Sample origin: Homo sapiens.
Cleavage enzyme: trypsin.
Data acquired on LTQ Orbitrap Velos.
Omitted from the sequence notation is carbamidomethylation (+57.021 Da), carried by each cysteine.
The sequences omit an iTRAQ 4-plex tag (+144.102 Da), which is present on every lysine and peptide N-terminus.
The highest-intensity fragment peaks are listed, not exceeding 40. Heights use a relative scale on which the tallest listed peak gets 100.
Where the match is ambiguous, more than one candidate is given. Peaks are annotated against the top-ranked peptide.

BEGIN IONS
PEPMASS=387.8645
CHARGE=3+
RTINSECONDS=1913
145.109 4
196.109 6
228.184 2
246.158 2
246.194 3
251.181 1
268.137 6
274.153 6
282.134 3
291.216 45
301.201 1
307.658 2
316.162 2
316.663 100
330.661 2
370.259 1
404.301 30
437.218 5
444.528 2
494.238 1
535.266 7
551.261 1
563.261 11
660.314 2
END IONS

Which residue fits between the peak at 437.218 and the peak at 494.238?
They sit 57.020 apart, and that matches glycine (G) (residue mass 57.021).

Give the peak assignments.
291.216 y1+, 404.301 y2+, 251.181 y3++, 274.153 b1+, 437.218 b2+, 494.238 b3+, 563.261 b4-H3PO4+, 660.314 b5-H3PO4+, 246.158 a1+, 145.109 whole tag

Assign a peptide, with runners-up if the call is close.
EYGS(ph)PLK [0.99]